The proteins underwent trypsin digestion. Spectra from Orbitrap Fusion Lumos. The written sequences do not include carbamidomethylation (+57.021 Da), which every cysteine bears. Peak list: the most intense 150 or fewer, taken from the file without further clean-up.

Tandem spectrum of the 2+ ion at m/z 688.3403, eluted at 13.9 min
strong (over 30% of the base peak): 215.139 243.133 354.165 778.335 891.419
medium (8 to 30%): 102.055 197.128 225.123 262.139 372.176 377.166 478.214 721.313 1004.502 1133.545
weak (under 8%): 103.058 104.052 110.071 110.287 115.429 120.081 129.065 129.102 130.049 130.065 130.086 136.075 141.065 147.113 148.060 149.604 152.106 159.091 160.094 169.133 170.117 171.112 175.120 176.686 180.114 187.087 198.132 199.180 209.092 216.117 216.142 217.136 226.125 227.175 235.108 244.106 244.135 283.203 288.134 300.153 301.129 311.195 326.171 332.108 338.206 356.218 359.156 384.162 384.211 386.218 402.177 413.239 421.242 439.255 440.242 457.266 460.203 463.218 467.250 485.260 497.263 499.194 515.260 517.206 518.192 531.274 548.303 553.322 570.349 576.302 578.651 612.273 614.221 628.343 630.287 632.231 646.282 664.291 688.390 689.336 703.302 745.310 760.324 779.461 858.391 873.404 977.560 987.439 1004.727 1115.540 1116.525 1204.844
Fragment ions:
y1 +K: 147.113
y2 +D: 262.139
y3 +D: 377.166
y4 +T: 478.214
y5 +W: 664.291
y6 +G: 721.313
y7 +G: 778.335
y8 +L: 891.419
y9 +L: 1004.502
y10 +E: 1133.545
b2 +EL: 243.133
b3 +E: 372.176
b4 +L: 485.260
y1-H2O: 129.102
y1-NH3: 130.086
y3-H2O: 359.156
y4-H2O: 460.203
y5-H2O: 646.282
y6-H2O: 703.302
y7-H2O: 760.324
y8-H2O: 873.404
y10-H2O: 1115.540
y10-NH3: 1116.525
b2-H2O: 225.123
b3-H2O: 354.165
b4-H2O: 467.250
a1: 102.055
a2: 215.139
a4: 457.266
int(LG): 171.112
int(LL-CO): 199.180
int(LL): 227.175
int(GW): 244.106
int(WT): 288.134
int(GGW): 301.129
int(TDD): 332.108
int(LEL-H2O): 338.206
int(LEL): 356.218
int(GGWT): 402.177
int(ELLG): 413.239
immonium W: 159.091
a1 13C: 103.058
immonium W 13C: 160.094
a2 13C: 216.142
b2-H2O 13C: 226.125
b2 13C: 244.135
Peptide candidates:
1) ELELLGGWTDDK (0.99)
Modified residues: none; Formula: C61H94N14O22; Monoisotopic mass: 1374.6667 Da; Mass error: -0.5 ppm; Explained intensity: 84%; Backbone bonds with an ion: 10 of 11; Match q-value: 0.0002; Observed mass: 1374.666 Da